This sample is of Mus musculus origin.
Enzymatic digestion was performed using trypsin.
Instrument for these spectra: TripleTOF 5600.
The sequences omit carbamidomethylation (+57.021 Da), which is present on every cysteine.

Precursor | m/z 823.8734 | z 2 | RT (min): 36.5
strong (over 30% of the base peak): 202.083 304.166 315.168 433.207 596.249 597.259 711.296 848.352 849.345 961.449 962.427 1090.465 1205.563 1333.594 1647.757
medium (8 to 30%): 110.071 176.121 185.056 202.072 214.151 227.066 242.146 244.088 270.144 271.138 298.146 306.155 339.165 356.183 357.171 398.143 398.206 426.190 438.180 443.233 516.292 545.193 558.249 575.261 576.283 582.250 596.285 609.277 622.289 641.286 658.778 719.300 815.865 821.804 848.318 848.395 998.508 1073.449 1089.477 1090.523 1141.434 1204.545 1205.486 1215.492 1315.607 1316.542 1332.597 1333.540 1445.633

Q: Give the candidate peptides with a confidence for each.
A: SNLQDQLHDYEER
Match probability: 99%

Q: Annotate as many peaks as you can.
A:
mz,ion
110.071,immonium H
185.056,b2-NH3
202.083,b2
298.146,b3-NH3
304.166,y2
315.168,b3
433.207,y3
443.233,b4
558.249,b5
711.296,y5
848.352,y6
961.449,y7
1089.477,y8
1204.545,y9
1332.597,y10

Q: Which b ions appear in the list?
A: b2, b3, b4 and b5.

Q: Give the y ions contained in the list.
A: y2, y3, y5, y6, y7, y8, y9 and y10.

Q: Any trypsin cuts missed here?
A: Missed sites: 0.

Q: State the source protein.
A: Coiled-coil domain-containing protein 39 (Ccdc39, Q9D5Y1), residues 39 to 51.